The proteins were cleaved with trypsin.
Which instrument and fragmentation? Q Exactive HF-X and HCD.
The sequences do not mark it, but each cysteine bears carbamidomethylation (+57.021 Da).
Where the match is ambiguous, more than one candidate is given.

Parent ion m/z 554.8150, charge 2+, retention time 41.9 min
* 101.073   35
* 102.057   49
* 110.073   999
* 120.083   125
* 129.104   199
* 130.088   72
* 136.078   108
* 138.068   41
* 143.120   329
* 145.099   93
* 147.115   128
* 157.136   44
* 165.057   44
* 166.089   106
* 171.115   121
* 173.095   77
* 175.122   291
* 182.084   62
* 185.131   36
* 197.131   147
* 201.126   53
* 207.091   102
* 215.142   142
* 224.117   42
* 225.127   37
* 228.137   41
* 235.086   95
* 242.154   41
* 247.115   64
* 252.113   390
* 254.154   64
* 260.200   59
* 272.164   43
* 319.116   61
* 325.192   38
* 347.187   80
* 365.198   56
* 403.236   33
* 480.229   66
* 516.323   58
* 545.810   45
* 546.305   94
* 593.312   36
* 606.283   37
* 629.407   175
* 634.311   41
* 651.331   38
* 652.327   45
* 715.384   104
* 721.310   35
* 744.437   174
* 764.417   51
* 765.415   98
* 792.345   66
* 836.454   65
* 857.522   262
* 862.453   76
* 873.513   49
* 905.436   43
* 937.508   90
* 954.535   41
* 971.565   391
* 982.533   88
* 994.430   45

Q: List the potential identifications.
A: HNIDIIIDR
Est. probability: 0.99
Other candidates: n/a

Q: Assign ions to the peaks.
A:
imm H 110.073
y1 175.122
a2 224.117
internal NI 228.137
b2-17 235.086
b2 252.113
b3-18 347.187
b3 365.198
y3 403.236
b4 480.229
y4 516.323
p-18(2+) 545.810
p-17(2+) 546.305
b5 593.312
y5 629.407
y6 744.437
y7 857.522
y8-17 954.535
y8 971.565

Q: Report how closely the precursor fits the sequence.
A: The expected m/z is 554.8091, making the error +10.6 ppm.

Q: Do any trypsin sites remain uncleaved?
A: None were missed.